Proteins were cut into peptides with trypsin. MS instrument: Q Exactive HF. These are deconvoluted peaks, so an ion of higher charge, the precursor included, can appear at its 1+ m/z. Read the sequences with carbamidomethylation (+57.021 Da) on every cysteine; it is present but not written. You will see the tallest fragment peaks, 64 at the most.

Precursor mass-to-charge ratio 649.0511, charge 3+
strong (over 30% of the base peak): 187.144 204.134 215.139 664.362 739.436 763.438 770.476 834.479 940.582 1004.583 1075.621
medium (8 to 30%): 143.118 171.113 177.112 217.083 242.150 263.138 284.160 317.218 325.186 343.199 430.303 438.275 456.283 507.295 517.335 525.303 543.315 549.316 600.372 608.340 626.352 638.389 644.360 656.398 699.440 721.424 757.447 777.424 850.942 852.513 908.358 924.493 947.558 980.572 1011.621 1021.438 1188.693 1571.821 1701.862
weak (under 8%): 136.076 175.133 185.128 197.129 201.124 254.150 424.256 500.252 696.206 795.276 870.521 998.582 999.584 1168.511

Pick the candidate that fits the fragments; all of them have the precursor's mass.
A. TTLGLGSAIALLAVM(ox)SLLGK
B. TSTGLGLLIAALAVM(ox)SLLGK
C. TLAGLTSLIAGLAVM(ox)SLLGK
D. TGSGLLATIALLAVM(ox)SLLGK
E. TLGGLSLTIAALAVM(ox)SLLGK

The peptide is TLAGLTSLIAGLAVM(ox)SLLGK (C).

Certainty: 95%
Assigned peaks:
ion	m/z
y2	204.134
y3	317.218
y4	430.303
y5	517.335
y6	664.362
y7	763.438
y8	834.479
y9	947.558
y10	1004.583
y11	1075.621
y12	1188.693
b2	215.139
b4	343.199
b5	456.283
b7	644.360
b8	757.447
b9	870.521
b11	998.582
y6-CH4SO	600.372
y7-CH4SO	699.440
y8-CH4SO	770.476
y10-CH4SO	940.582
y11-CH4SO	1011.621
b2-H2O	197.129
b4-H2O	325.186
b5-H2O	438.275
b7-H2O	626.352
b8-H2O	739.436
b9-H2O	852.513
b11-H2O	980.572
a2	187.144
int GL-CO	143.118
int GL	171.113
int LA	185.128
int SL	201.124
int LAG	242.150
b11 13C	999.584